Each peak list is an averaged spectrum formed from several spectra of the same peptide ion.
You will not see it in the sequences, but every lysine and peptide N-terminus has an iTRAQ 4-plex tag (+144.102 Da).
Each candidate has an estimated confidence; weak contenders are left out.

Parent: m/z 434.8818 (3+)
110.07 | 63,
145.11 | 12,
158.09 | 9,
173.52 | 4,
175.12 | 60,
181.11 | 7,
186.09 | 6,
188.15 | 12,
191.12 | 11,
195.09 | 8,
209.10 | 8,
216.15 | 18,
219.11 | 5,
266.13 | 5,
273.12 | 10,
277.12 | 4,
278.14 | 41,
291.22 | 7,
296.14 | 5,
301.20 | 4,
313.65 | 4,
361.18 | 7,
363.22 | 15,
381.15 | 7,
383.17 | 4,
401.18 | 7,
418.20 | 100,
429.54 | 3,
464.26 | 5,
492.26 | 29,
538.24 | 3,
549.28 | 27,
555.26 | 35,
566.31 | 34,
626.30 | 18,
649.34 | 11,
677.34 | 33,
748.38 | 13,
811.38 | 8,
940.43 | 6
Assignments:
- 418.20: y4
- 110.07: imm H
- 175.12: y1
- 278.14: y5 2+
- 555.26: y5
- 677.34: b5
- 492.26: b3
- 549.28: b4
- 626.30: y6
- 216.15: b1
- 363.22: b2
- 748.38: b6
- 188.15: a1
- 145.11: intact tag
- 649.34: a5
- 273.12: y2-NH3
- 158.09: y1-NH3
- 209.10: int AH
- 195.09: int HG
- 811.38: y8
- 361.18: y3
- 401.18: y4-NH3
- 181.11: int AH-CO
- 381.15: int HGAD
- 940.43: y9
- 186.09: int GQ
- 464.26: a3
- 266.13: int AHG
- 277.12: int FE
- 313.65: y6 2+
- 538.24: y5-NH3
Likeliest peptide: AFEGQAHGADR (confident)
Mods: only the fixed ones
Formula: C52[13C]3H83N18[15N]O18
Theoretical neutral mass: 1301.6234 Da
Share of listed intensity explained: 88%

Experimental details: Sample: Plasmodium falciparum. MS2 fragmentation method: HCD.